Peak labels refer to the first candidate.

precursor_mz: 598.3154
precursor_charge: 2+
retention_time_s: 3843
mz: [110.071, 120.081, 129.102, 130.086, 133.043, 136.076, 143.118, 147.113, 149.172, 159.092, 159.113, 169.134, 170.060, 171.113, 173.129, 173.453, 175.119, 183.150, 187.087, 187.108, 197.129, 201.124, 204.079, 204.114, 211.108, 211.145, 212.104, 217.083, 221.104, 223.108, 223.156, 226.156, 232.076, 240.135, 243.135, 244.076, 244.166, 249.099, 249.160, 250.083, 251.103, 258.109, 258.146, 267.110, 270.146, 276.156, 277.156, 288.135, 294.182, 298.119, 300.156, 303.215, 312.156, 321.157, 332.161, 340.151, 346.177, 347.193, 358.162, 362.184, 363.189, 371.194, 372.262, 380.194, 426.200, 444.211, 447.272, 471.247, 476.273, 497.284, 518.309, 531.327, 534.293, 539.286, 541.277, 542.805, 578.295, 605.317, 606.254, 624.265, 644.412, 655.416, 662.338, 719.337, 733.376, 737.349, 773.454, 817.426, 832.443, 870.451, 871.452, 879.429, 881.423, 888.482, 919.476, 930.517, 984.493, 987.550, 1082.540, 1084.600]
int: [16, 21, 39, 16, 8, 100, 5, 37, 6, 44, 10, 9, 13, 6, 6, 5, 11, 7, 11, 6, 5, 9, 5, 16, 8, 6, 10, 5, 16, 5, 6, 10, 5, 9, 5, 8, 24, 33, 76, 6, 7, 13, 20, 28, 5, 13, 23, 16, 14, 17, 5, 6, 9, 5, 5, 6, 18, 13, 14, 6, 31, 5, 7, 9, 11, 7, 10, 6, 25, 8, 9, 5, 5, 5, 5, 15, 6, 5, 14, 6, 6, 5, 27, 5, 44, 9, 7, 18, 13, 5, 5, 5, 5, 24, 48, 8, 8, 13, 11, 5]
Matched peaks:
- 129.102: y1-H2O
- 130.086: y1-NH3
- 136.076: immonium Y
- 147.113: y1
- 249.160: a2
- 258.109: int(AGE)
- 258.146: y2-H2O
- 276.156: y2
- 277.156: b2
- 300.156: int(GEL)
- 346.177: b3-H2O
- 363.189: y3
- 371.194: int(AGEL)
- 476.273: y4
- 534.293: b5
- 605.317: y5
- 662.338: y6
- 733.376: y7
- 832.443: y8
- 919.476: y9
- 1082.540: y10
Likeliest peptide: IYSVAGELSEK
Est. probability: 0.99
Mods: none
Elemental formula: C53H86N12O19
Error: +2.5 ppm
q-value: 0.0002
Protein: Mg chelatase-like protein (comM, D5RF98)
Protein positions: 250-260
Protein's organism: Fusobacterium nucleatum
Precursor neutral mass: 1194.616 Da
Order not fixed by the main ion series: none

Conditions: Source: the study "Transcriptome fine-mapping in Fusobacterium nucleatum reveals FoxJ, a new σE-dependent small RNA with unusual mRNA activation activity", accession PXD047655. The sample is from Fusobacterium nucleatum subsp. nucleatum ATCC 23726. Recorded for this sample: strain: ATCC 23726; material: cells; genome: NZ_CP028109.1. Digested with trypsin. Precursors were fragmented using HCD; instrument: Orbitrap Fusion.